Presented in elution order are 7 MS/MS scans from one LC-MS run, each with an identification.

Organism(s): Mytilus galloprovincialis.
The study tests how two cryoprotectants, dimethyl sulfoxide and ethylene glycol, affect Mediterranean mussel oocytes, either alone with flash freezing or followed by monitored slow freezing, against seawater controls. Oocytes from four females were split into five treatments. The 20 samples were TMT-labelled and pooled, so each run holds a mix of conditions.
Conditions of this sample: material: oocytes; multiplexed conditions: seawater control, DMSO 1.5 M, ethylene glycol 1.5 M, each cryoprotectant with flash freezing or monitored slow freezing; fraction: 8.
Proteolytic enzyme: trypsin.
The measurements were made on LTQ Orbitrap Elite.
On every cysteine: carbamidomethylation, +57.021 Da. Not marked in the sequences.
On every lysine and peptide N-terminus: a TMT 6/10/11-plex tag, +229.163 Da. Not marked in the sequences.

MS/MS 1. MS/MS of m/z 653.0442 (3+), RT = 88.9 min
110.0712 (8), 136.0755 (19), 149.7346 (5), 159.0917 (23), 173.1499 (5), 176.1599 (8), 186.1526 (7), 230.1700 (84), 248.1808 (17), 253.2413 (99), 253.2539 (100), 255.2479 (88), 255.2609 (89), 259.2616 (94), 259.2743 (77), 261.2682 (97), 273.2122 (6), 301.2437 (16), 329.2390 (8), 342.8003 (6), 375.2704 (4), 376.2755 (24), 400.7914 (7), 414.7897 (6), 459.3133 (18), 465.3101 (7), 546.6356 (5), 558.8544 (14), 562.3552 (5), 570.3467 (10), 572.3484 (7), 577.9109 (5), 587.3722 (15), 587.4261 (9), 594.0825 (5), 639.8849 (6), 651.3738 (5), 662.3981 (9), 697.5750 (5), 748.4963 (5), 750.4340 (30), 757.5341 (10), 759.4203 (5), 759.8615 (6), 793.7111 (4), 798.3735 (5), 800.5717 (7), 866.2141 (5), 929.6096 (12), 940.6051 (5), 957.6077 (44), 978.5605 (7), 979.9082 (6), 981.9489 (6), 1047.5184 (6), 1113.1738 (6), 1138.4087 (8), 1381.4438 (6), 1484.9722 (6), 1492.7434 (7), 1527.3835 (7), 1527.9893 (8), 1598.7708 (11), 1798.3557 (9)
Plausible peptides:
1. KLGAEWYQM(+15.99)K - 90%
Modifications: oxidation on M9; Elemental formula: C82[13C]12H148N17[15N]3O22S; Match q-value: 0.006; Protein match: Anoctamin (MGAL_10B083711, A0A8B6EG45); Protein positions: 161-170
Fragment ions: {"136.08": "immonium Y", "159.09": "immonium W", "230.17": "whole tag", "376.28": "y1+", "414.79": "b4++", "459.31": "y2-CH4SO+", "572.35": "b6++", "587.37": "y3-CH4SO+", "587.43": "b1+", "651.37": "y3+", "750.43": "y4-CH4SO+", "757.53": "b3+", "957.61": "b5+"}

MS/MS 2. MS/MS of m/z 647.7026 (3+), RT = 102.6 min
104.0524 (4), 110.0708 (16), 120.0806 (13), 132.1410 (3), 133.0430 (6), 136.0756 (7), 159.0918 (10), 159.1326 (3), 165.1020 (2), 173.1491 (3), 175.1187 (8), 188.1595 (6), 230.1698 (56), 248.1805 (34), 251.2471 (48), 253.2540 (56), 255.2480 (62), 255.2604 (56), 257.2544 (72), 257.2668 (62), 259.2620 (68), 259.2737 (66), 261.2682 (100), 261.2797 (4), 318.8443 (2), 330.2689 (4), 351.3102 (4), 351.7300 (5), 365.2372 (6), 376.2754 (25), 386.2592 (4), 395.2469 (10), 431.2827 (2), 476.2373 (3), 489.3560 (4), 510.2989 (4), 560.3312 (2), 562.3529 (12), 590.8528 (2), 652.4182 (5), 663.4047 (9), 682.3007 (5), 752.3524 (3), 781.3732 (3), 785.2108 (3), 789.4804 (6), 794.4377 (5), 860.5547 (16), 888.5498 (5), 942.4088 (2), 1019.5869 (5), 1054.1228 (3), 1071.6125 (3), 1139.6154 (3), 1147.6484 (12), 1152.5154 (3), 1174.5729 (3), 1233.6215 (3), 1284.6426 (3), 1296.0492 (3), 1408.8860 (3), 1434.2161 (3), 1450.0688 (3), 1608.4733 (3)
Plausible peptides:
1. KDSVMQMTWK - 90%
Modifications: only the fixed ones; Elemental formula: C78[13C]12H148N17[15N]3O22S2; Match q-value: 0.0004; Protein match: Peptidase S54 rhomboid domain-containing protein (MGAL_10B039153, A0A8B6CLZ0); Protein positions: 420-429
Fragment ions: {"104.05": "immonium M", "159.09": "immonium W", "230.17": "whole tag", "351.73": "b2++", "376.28": "y1+", "395.25": "b3++", "510.30": "b5++", "562.35": "y2+", "663.40": "y3+", "789.48": "b3+", "794.44": "y4+", "860.55": "a4+", "888.55": "b4+", "1019.59": "b5+", "1147.65": "b6+"}

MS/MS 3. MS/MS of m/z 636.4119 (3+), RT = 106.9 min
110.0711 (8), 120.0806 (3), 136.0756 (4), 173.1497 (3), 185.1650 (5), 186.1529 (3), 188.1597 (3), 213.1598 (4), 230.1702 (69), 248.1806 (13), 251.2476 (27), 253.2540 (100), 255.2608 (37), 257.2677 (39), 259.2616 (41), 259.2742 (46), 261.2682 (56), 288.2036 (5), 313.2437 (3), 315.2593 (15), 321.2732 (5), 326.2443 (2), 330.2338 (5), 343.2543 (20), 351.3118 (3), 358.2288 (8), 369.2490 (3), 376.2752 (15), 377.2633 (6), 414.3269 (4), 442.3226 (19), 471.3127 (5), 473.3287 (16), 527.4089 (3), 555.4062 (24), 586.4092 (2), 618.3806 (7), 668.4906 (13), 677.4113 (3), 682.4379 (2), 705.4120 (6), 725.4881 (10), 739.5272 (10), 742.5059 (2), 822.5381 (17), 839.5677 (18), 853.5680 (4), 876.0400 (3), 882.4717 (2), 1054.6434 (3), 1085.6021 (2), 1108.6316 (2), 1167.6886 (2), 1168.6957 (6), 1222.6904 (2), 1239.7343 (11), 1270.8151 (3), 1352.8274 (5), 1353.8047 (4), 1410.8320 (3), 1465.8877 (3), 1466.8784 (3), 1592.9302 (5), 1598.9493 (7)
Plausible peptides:
1. LVIIANNTPPLRK - 99%
Modifications: only the fixed ones; Elemental formula: C82[13C]8H157N21[15N]2O21; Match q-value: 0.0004; Protein match: Large ribosomal subunit protein eL30 (MGAL_10B079550, A0A8B6BUM1); Protein positions: 45-57
Fragment ions: {"230.17": "whole tag", "315.26": "a1+", "326.24": "internal-VII", "343.25": "b1+", "376.28": "y1+", "414.33": "a2+", "442.32": "b2+", "527.41": "a3+", "555.41": "b3+", "668.49": "b4+", "725.49": "y4-NH3+", "739.53": "b5+", "742.51": "y4+", "822.54": "y5-NH3+", "839.57": "y5+", "853.57": "b6+", "1168.70": "y8+", "1239.73": "y9+", "1352.83": "y10+", "1465.89": "y11+", "1466.88": "y11+ iso1"}

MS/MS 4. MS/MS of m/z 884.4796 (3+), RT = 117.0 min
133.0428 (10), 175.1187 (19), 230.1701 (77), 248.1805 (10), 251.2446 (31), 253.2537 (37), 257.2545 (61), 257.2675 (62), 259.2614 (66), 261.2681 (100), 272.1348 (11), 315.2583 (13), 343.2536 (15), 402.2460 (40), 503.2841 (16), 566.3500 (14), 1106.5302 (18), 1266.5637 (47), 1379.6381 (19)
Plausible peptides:
1. LCKPTTLLCSNTSSLDINR - 90%
Modifications: only the fixed ones; Elemental formula: C106[13C]8H197N29[15N]2O36S2; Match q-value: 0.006; Protein match: Peroxisomal bifunctional enzyme (MGAL_10B016883, A0A8B6C3S0); Protein positions: 398-416
Fragment ions: {"133.04": "immonium C(cam)", "175.12": "y1+", "230.17": "whole tag", "272.13": "y2-NH3+", "315.26": "a1+", "343.25": "b1+", "402.25": "y3+", "503.28": "b2+", "1106.53": "y10+", "1266.56": "y11+", "1379.64": "y12+"}

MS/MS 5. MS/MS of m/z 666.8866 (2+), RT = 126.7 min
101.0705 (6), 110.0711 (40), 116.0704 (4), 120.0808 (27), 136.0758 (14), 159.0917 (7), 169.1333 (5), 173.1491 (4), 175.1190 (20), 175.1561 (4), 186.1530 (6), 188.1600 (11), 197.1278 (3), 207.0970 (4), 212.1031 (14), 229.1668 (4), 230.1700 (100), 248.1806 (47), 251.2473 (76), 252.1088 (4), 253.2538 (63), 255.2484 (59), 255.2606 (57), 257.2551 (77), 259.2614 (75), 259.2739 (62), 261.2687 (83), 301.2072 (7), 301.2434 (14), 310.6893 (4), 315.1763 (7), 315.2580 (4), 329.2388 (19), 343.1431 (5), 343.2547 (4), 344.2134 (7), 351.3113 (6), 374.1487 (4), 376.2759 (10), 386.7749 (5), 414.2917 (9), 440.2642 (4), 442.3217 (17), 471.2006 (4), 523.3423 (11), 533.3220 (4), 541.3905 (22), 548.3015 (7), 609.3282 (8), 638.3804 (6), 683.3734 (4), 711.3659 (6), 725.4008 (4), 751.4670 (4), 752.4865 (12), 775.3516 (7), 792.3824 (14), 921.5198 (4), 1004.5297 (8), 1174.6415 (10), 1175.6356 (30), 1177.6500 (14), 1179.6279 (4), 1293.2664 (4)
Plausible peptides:
1. VIVPNMQFR - 90%
Modifications: only the fixed ones; Elemental formula: C58[13C]4H102N15[15N]O14S; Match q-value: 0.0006; Protein match: Exportin-2 (MGAL_10B051738, A0A8B6FRK3); Protein positions: 348-356
Fragment ions: {"101.07": "immonium Q", "120.08": "immonium F", "175.12": "y1+", "230.17": "whole tag", "301.24": "a1+", "329.24": "b1+", "442.32": "b2+", "541.39": "b3+", "752.49": "b5+", "775.35": "y6-NH3+", "792.38": "y6+", "1004.53": "y8+"}

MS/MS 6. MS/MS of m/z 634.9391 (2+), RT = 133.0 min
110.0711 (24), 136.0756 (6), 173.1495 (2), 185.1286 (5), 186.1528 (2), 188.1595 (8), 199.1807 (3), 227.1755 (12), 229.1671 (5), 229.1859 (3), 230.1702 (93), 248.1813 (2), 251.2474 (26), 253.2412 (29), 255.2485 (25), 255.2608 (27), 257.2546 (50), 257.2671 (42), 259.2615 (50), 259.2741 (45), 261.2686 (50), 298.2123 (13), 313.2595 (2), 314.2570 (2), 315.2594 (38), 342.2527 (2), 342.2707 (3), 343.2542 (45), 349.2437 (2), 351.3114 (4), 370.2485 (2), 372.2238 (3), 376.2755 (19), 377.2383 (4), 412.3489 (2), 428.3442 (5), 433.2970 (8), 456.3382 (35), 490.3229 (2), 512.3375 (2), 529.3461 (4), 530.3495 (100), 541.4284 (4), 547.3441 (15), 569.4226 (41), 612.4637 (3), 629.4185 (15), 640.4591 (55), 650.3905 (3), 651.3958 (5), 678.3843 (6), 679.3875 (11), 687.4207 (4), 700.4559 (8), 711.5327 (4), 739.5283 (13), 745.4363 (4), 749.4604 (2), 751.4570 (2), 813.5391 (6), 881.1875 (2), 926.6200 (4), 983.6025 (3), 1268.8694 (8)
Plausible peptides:
1. IILAVPGK - 99%
Modifications: only the fixed ones; Elemental formula: C55[13C]8H111N11[15N]2O13; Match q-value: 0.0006; Protein match: Vitellogenin domain-containing protein (MGAL_10B068583, A0A8B6DJL7); Protein positions: 1043-1050
Fragment ions: {"230.17": "whole tag", "298.21": "internal-ILA", "315.26": "a1+", "343.25": "b1+", "376.28": "y1+", "428.34": "a2+", "433.30": "y2+", "456.34": "b2+", "512.34": "y3-H2O+", "530.35": "y3+", "541.43": "a3+", "569.42": "b3+", "612.46": "a4+", "629.42": "y4+", "640.46": "b4+", "700.46": "y5+", "711.53": "a5+", "739.53": "b5+", "813.54": "y6+", "926.62": "y7+", "1268.87": "prec+"}

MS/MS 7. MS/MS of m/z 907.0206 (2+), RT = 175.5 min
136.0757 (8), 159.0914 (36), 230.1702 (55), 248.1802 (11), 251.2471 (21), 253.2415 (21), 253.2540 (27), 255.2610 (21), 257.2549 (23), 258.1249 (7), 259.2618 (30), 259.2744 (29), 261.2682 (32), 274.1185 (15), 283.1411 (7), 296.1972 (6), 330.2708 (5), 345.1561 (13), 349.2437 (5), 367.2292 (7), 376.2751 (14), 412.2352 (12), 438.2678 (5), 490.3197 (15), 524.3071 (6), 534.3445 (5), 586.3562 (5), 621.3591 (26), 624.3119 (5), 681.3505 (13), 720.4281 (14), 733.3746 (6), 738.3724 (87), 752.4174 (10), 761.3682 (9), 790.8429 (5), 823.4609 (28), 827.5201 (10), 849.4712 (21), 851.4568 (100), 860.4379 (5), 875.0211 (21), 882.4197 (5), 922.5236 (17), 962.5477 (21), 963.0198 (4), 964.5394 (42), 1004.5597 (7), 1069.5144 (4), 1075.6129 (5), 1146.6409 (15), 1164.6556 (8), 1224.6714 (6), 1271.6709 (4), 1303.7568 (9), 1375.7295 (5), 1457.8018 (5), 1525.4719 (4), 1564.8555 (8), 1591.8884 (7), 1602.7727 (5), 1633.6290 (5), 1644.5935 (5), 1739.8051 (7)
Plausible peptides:
1. FFLDAVPM(+15.99)LGTK - 90%
Modifications: oxidation on M8; Elemental formula: C80[13C]8H139N15[15N]2O21S; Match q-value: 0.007
Fragment ions: {"230.17": "whole tag", "349.24": "a1+", "376.28": "y1+", "524.31": "b2+", "534.34": "y3+", "752.42": "b4+", "823.46": "b5+", "827.52": "y6-CH4SO+", "875.02": "prec-CH4SO++", "922.52": "b6+"}
Likely also present: HANEGIILSWAVPGQGGLNHVNNKPIEYVIEVMNK/5 at m/z 906.50, with b2+ 438.27, y2+ 490.32, y3+ 621.36, b4+ 681.35, y4+ 720.43, b5+ 738.37, y5+ 849.47, b6+ 851.46, y6+ 962.55, b7+ 964.54, b9+ 1164.66